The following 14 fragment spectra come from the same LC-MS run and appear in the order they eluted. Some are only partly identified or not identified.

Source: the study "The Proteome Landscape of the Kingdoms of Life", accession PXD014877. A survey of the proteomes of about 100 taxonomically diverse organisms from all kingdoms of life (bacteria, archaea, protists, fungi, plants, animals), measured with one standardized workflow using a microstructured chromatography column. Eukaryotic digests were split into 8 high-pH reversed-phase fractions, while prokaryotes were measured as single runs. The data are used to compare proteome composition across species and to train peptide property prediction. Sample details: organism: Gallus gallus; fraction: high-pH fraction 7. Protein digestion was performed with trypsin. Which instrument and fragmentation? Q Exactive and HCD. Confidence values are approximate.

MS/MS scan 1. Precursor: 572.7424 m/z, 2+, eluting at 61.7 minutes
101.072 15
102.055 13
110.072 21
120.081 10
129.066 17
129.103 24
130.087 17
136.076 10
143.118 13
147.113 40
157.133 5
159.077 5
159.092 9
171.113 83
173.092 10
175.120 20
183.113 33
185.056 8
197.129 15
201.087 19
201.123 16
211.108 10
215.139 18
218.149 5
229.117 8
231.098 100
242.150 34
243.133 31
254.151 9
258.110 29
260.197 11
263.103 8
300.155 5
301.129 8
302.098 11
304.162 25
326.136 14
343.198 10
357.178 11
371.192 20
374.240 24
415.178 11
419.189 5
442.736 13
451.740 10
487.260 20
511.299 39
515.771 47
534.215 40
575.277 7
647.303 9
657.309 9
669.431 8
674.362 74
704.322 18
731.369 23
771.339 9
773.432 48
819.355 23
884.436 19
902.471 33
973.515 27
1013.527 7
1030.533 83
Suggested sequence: N(-nh3)LDDGIDDER, 30%; N(-nh3)LDDGLDDER, 10%
Identified fragments, taking the likeliest candidate: 534.215 (y4), 183.113 (a2), 304.162 (y2), 819.355 (y7), 175.120 (y1), 704.322 (y6), 326.136 (b3), 102.055 (imm(E)), 211.108 (b2), 647.303 (y5), 419.189 (y3)

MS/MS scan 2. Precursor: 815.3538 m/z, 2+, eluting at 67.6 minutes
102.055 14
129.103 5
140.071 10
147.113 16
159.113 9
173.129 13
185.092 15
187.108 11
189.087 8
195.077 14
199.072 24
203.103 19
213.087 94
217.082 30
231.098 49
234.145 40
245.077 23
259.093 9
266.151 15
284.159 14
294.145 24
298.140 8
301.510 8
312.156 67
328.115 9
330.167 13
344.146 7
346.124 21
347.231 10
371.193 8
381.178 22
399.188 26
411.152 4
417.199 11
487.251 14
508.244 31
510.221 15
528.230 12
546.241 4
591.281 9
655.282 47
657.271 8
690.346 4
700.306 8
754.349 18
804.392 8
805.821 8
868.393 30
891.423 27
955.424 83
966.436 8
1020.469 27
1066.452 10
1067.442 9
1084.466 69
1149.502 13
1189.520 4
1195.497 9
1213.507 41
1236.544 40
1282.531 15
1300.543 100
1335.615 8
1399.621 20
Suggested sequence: unknown

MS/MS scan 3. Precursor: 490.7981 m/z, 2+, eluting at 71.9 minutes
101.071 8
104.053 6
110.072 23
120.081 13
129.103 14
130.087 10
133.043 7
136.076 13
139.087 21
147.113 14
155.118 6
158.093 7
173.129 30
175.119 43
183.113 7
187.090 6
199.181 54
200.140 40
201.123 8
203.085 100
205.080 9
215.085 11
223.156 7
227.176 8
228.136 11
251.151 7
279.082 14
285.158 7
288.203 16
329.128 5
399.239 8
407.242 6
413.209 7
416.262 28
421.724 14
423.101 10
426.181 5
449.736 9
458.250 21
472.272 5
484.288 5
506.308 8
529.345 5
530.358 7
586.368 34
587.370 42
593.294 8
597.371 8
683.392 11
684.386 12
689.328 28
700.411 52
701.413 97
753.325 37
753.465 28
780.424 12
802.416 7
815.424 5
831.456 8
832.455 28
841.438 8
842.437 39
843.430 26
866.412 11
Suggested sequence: NLGVLHVTK, 70%
Identified fragments: 200.140 (a2), 753.465 (y7), 110.072 (imm(H)), 147.113 (y1), 129.103 (y1-H2O), 228.136 (b2), 130.087 (y1-NH3), 597.371 (y5), 285.158 (b3), 484.288 (y4)

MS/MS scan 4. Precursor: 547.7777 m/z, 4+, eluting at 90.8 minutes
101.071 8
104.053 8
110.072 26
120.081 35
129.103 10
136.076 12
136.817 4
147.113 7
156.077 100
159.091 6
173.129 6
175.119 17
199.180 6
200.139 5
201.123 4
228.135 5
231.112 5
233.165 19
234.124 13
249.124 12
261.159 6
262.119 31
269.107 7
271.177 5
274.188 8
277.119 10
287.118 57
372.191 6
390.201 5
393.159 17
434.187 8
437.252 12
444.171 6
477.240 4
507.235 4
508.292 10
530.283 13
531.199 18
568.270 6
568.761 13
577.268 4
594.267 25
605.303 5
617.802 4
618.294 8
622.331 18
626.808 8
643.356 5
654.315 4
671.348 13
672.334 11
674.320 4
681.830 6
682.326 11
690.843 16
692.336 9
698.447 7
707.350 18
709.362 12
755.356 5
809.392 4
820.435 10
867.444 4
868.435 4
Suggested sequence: (cam)-QNLSKSWHDVQVSNAYVR, 35%; QNLSKSWH(cam)DVQVSNAYVR, 20%; QNLSK(cam)SWHDVQVSNAYVR, 20%
Identified fragments, taking the likeliest candidate: 110.072 (imm(H)), 622.331 (y5), 175.119 (y1), 690.843 (b11²⁺), 568.761 (b9-NH3²⁺), 136.076 (imm(Y)), 437.252 (y3), 709.362 (y6), 682.326 (b11-NH3²⁺), 508.292 (y4), 692.336 (y6-NH3), 274.188 (y2), 101.071 (imm(Q)), 618.294 (b10-NH3²⁺), 626.808 (b10²⁺), 159.091 (imm(W)), 681.830 (b11-H2O²⁺), 372.191 (int. VSNA), 568.270 (b9-H2O²⁺), 605.303 (y5-NH3), 577.268 (b9²⁺), 617.802 (b10-H2O²⁺)

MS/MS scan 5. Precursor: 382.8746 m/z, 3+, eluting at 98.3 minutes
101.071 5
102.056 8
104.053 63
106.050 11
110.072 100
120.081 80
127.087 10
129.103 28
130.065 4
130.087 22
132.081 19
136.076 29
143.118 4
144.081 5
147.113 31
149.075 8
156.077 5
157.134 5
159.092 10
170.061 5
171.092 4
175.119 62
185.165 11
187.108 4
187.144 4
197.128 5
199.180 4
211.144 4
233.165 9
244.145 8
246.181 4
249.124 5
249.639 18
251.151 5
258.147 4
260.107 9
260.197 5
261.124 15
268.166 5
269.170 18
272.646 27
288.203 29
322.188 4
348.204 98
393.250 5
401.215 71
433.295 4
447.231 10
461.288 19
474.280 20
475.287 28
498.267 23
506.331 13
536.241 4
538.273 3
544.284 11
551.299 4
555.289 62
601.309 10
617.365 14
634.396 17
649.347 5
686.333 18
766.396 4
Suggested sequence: (+26)-IAHIMGPPER, 85%
Theoretical neutral mass: 1145.6015 Da; Species: Gallus gallus
Identified fragments: 110.072 (imm(H)), 348.204 (b3), 401.215 (y3), 104.053 (imm(M)), 175.119 (y1), 555.289 (y5), 498.267 (y4), 461.288 (b4), 686.333 (y6), 249.639 (y4²⁺), 102.056 (imm(E)), 649.347 (b6), 251.151 (int. HI), 211.144 (b2), 322.188 (int. AHI), 433.295 (a4)

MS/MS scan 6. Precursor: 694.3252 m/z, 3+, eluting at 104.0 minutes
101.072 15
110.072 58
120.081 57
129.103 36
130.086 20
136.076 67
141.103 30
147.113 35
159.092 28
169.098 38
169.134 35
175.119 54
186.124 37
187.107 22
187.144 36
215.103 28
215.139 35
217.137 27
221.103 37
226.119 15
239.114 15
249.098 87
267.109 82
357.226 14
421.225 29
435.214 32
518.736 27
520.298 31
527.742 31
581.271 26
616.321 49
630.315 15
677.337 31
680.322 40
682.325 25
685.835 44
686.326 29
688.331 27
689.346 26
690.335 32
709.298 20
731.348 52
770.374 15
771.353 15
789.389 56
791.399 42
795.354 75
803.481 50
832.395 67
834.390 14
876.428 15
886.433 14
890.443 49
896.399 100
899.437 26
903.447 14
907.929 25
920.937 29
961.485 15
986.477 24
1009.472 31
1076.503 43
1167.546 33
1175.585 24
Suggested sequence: EHFEK(cam)WGTLTDC(cam)VVM(ox)R, 65%; EHFE(cam)KWGTLTDC(cam)VVM(ox)R, 5%
Identified fragments, taking the likeliest candidate: 896.399 (y7), 249.098 (b2-H2O), 267.109 (b2), 795.354 (y6), 832.395 (y7-CH4SO), 110.072 (imm(H)), 120.081 (imm(F)), 175.119 (y1), 731.348 (y6-CH4SO), 616.321 (y5-CH4SO), 680.322 (y5), 1167.546 (y10), 520.298 (y4), 1009.472 (y8), 527.742 (b8-H2O²⁺), 421.225 (y3), 159.092 (imm(W)), 688.331 (precursor-H2O³⁺), 907.929 (y14²⁺), 239.114 (a2), 357.226 (y3-CH4SO), 834.390 (y13²⁺)

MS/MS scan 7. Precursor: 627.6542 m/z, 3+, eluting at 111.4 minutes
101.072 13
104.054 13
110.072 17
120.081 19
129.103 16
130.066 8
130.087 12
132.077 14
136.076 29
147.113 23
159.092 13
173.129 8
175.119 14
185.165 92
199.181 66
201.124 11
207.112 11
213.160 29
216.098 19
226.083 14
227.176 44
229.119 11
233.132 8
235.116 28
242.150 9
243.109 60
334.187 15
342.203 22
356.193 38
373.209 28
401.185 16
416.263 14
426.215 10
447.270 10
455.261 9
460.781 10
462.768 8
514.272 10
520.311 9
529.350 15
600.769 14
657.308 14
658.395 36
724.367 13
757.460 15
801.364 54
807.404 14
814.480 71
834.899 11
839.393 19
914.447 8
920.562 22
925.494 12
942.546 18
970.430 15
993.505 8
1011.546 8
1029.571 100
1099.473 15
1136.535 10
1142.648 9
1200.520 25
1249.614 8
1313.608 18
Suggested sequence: VINQILTEMDGM(ox)STK(cam)K, 70%
Identified fragments: 185.165 (a2), 356.193 (int. INQ), 213.160 (b2), 1200.520 (y10), 147.113 (y1), 839.393 (y7), 1313.608 (y11), 129.103 (y1-H2O), 970.430 (y8), 1099.473 (y9), 600.769 (y10²⁺), 657.308 (y11²⁺), 724.367 (y6), 104.054 (imm(M)), 101.072 (imm(Q)), 130.087 (y1-NH3), 834.899 (y14²⁺), 455.261 (b4), 520.311 (y4), 1249.614 (y11-CH4SO)

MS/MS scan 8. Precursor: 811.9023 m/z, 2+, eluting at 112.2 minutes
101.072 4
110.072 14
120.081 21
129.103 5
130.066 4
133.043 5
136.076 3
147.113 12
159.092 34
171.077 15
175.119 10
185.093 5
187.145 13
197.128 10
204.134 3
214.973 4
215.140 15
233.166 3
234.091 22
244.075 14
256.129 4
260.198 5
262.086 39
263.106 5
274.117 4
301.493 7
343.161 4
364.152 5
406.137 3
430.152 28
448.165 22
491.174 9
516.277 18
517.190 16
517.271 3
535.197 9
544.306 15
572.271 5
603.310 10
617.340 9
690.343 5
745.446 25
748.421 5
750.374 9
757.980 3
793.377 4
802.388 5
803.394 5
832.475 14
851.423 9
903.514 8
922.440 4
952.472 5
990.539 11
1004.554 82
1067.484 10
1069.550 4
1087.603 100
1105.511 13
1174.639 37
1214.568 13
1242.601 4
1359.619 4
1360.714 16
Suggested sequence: C(cam)TWSPSASPSTSILK with an M+1 precursor, 99%
Theoretical neutral mass: 1620.7818 Da; Species: Gallus gallus
Identified fragments: 1087.603 (y11), 262.086 (b2), 1174.639 (y12), 159.092 (imm(W)), 430.152 (b3-H2O), 745.446 (y7), 448.165 (b3), 234.091 (a2), 517.190 (b4-H2O), 1360.714 (y13), 544.306 (y11²⁺), 832.475 (y8), 244.075 (b2-H2O), 147.113 (y1), 990.539 (y10), 535.197 (b4), 903.514 (y9), 133.043 (a1), 802.388 (precursor-H2O²⁺), 129.103 (y1-H2O), 260.198 (y2), 185.093 (int. SP), 256.129 (int. PSA), 343.161 (int. SPSA), 274.117 (int. WS)

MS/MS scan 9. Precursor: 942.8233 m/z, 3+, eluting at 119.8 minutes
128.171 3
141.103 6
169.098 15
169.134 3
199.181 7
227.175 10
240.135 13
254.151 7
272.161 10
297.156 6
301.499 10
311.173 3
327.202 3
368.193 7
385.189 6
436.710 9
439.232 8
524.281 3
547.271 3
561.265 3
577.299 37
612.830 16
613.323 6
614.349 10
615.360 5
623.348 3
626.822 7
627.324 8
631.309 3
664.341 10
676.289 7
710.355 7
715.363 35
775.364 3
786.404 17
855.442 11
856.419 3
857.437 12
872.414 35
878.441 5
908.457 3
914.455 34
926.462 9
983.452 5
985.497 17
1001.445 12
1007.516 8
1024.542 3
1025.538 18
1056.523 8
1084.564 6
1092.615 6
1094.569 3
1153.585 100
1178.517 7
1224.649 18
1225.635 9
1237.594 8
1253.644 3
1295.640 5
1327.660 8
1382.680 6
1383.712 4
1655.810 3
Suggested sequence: LASM(ox)PAGGAVAVSTGGVSAAPAAGAAPAAAEEK with an M+2 precursor, 90%
Theoretical neutral mass: 2823.4073 Da; Species: Gallus gallus
Identified fragments: 1153.585 (y13), 577.299 (y13²⁺), 715.363 (y7), 914.455 (y10), 985.497 (y11), 786.404 (y8), 169.098 (int. PA), 240.135 (int. AAP), 857.437 (y9), 272.161 (b3), 439.232 (int. PAAGAA), 1056.523 (y12), 254.151 (b3-H2O), 368.193 (int. PAAGA), 297.156 (int. PAAG), 141.103 (int. PA-CO), 385.189 (y8-NH3²⁺), 1382.680 (y16), 1295.640 (y15), 311.173 (int. AAPA), 547.271 (y5)

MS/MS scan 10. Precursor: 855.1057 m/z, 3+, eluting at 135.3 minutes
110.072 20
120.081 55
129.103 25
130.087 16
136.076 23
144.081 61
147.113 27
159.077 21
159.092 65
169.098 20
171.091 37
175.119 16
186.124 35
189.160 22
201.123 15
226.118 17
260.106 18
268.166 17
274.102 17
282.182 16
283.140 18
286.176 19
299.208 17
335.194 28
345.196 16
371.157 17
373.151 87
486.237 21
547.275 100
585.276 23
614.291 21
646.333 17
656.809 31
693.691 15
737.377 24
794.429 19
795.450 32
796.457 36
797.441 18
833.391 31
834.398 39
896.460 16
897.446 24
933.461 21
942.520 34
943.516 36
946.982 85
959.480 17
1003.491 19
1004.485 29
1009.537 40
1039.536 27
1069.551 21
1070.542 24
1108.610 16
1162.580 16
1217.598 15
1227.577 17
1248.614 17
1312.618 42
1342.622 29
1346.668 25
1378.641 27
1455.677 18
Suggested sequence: GEWIK(cam)PGAIVIDC(cam)GINHVPDSTK, 90%
Theoretical neutral mass: 2562.2901 Da
Identified fragments: 547.275 (y5), 373.151 (b3), 946.982 (y18²⁺), 159.092 (y3-H2O²⁺), 1009.537 (b9), 1342.622 (y12), 335.194 (y3), 1039.536 (y19²⁺), 147.113 (y1), 129.103 (y1-H2O), 897.446 (y8), 614.291 (y11²⁺), 159.077 (a2), 486.237 (b4), 110.072 (imm(H)), 1455.677 (y13), 226.118 (int. PGA), 1227.577 (y11), 959.480 (b17²⁺), 646.333 (y6), 130.087 (y1-NH3), 1108.610 (b10), 896.460 (b8)

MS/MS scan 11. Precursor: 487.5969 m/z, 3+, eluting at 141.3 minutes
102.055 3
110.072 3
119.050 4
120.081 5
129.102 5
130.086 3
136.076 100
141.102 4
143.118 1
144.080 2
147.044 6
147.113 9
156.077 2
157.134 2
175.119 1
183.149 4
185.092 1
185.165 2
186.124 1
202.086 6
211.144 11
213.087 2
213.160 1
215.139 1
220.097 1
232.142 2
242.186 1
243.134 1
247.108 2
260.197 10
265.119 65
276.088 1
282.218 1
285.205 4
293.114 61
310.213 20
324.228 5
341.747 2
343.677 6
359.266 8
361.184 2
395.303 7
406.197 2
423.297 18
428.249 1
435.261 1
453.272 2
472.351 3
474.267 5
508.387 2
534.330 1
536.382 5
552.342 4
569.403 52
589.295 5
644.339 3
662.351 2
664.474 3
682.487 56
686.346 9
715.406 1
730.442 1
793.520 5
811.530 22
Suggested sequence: KIE(cam)FSLPDLEGR, 25%; K(cam)IEFSLPDLEGR, 15%
Identified fragments, taking the likeliest candidate: 686.346 (y6), 343.677 (y6²⁺), 120.081 (imm(F)), 474.267 (y4), 589.295 (y5), 644.339 (b5-H2O), 102.055 (imm(E)), 232.142 (y2), 662.351 (b5), 361.184 (y3), 175.119 (y1), 428.249 (b3), 242.186 (b2)

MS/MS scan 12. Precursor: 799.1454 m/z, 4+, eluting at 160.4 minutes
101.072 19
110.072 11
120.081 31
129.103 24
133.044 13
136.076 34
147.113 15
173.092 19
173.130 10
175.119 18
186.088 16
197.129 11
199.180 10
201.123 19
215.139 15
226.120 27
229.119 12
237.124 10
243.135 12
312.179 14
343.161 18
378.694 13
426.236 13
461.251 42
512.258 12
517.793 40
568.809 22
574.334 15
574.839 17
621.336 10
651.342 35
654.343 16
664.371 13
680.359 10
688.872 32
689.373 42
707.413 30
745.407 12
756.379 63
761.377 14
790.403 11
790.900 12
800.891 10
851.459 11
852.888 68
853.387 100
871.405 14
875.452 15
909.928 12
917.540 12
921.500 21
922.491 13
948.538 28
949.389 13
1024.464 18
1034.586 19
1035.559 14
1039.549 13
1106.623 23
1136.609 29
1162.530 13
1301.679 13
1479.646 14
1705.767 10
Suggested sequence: KPGYHAPVALLNDIPQSTEQYDPFAEHR, 90%
Theoretical neutral mass: 3192.5629 Da
Identified fragments: 853.387 (y7-H2O), 852.888 (y14²⁺), 756.379 (y6), 461.251 (b9²⁺), 689.373 (b13²⁺ iso1), 517.793 (b10²⁺), 136.076 (imm(Y)), 688.872 (b13²⁺), 120.081 (imm(F)), 226.120 (int. PQ), 921.500 (b9), 1034.586 (b10), 101.072 (imm(Q)), 201.123 (int. DI-CO), 343.161 (int. LND), 175.119 (y1), 574.839 (b11²⁺ iso1), 654.343 (b6), 574.334 (b11²⁺), 871.405 (y7), 312.179 (y2), 1479.646 (y12), 1162.530 (y9), 426.236 (int. IPQS), 378.694 (y6²⁺), 229.119 (int. DI), 745.407 (b14²⁺), 512.258 (y4), 110.072 (imm(H)), 197.129 (int. PV), 680.359 (b13-NH3²⁺)

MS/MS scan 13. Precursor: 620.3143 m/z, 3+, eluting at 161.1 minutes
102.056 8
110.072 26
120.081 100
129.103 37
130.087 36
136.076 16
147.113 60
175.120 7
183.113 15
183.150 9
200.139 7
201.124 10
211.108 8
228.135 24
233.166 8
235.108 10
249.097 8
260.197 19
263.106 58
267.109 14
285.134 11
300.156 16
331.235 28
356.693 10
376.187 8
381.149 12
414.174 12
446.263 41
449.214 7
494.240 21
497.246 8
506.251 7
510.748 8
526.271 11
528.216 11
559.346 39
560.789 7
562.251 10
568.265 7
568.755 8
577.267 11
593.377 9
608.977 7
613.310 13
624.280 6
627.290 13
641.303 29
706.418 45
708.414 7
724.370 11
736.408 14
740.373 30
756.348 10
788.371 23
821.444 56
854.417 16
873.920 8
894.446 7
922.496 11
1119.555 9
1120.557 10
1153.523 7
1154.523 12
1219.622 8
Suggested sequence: LNEHFVNT(-h2o)TDFLDAIK, 80%; LNEHFVNTT(-h2o)DFLDAIK, 10%
Identified fragments, taking the likeliest candidate: 120.081 (imm(F)), 147.113 (y1), 821.444 (y7), 706.418 (y6), 446.263 (y4), 559.346 (y5), 129.103 (y1-H2O), 130.087 (y1-NH3), 740.373 (b6), 641.303 (b5), 331.235 (y3), 110.072 (imm(H)), 228.135 (b2), 494.240 (b4), 260.197 (y2), 854.417 (b7), 300.156 (int. LDA), 267.109 (int. EH), 613.310 (a5), 922.496 (y8), 285.134 (int. HF), 577.267 (b10²⁺), 1120.557 (y10 iso1), 756.348 (b13-NH3²⁺), 1119.555 (y10), 211.108 (b2-NH3), 376.187 (int. DFL), 102.056 (imm(E)), 568.755 (b10-NH3²⁺), 249.097 (int. EH-H2O), 510.748 (b9-H2O²⁺), 568.265 (b10-H2O²⁺), 200.139 (a2), 1153.523 (b10), 624.280 (b5-NH3)

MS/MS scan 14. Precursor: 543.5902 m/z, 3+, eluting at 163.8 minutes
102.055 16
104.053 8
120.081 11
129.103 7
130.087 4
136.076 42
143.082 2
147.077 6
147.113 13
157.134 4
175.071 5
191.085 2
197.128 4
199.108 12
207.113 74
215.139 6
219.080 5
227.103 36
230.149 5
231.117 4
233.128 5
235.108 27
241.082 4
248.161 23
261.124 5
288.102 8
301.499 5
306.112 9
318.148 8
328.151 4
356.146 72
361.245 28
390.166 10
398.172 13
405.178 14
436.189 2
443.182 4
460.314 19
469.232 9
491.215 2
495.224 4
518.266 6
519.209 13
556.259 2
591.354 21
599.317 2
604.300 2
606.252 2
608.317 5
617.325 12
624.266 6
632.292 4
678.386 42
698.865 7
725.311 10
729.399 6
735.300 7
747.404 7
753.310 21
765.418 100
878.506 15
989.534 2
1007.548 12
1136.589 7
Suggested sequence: C(cam)FSPEEISSMVLTK with an M+1 precursor, 90%
Theoretical neutral mass: 1626.7633 Da; Species: Drosophila melanogaster
Identified fragments: 765.418 (y7), 356.146 (int. PEE), 678.386 (y6), 361.245 (y3), 248.161 (y2), 591.354 (y5), 460.314 (y4), 102.055 (imm(E)), 878.506 (y8), 405.178 (int. SSMV), 147.113 (y1), 1007.548 (y9), 617.325 (y11²⁺), 120.081 (imm(F)), 469.232 (int. PEEI), 306.112 (int. SSM), 288.102 (int. SSM-H2O), 104.053 (imm(M)), 318.148 (int. SMV), 747.404 (y7-H2O), 1136.589 (y10), 129.103 (y1-H2O), 230.149 (y2-H2O), 608.317 (y11-H2O²⁺), 130.087 (y1-NH3), 556.259 (int. PEEIS), 989.534 (y9-H2O)